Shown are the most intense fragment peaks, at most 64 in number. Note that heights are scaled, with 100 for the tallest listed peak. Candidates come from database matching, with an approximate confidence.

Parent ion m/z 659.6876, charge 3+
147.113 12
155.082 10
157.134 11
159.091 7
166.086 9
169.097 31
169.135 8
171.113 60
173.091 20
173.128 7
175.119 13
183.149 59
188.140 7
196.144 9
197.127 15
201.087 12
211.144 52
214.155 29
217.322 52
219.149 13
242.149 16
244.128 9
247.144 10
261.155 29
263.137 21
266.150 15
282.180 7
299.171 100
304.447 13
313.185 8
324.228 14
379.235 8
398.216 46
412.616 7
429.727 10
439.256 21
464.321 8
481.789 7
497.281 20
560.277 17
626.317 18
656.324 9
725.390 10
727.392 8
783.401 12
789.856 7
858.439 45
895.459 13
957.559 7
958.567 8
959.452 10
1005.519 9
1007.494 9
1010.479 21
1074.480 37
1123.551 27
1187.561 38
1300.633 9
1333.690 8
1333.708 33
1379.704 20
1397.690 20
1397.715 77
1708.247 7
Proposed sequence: GLQLPAPLLDSM[+15.9949]VEVHNK
Confidence in the match: 99%
Other possibilities: nothing close
Mods: oxidation on M12
Elemental formula: C87H145N23O27S
Backbone bonds with an ion: 14 of 17
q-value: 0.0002
Source protein: Putative GTP-binding protein 6 (GTPBP6, O43824)
Protein's organism: Homo sapiens
Order taken from the database: G1-L2, P5-A6, S11-M12
Ion assignments:
147.113 12 y1
155.082 10 ?
157.134 11 ?
159.091 7 ?
166.086 9 ?
169.097 31 internal PA
169.135 8 ?
171.113 60 b2
173.091 20 ?
173.128 7 ?
175.119 13 ?
183.149 59 internal LP-28
188.140 7 ?
196.144 9 ?
197.127 15 ?
201.087 12 ?
211.144 52 internal LP
214.155 29 internal LQ-28
217.322 52 ?
219.149 13 ?
242.149 16 internal LQ
244.128 9 y2-17
247.144 10 ?
261.155 29 y2
263.137 21 ?
266.150 15 internal PAP
282.180 7 internal LPA
299.171 100 b3
304.447 13 ?
313.185 8 ?
324.228 14 internal PLL
379.235 8 internal LPAP
398.216 46 y3
412.616 7 ?
429.727 10 ?
439.256 21 internal PLLD
464.321 8 ?
481.789 7 ?
497.281 20 y4
560.277 17 ?
626.317 18 y5
656.324 9 ?
725.390 10 y6
727.392 8 ?
783.401 12 y14^2
789.856 7 ?
858.439 45 ?
895.459 13 y16-17^2
957.559 7 ?
958.567 8 ?
959.452 10 y8
1005.519 9 ?
1007.494 9 ?
1010.479 21 ?
1074.480 37 y9
1123.551 27 ?
1187.561 38 y10
1300.633 9 y11
1333.690 8 ?
1333.708 33 b13-18
1379.704 20 y12-18
1397.690 20 ?
1397.715 77 y12
1708.247 7 ?

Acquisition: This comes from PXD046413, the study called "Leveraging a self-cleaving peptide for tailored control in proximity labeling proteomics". The sample originates from Homo sapiens. Sample conditions: material: cells; extract: streptavidin pull-down of biotinylated proteins. Digested with trypsin. Acquisition instrument: Q Exactive HF. Note that fragments of known charge are reported as if singly charged.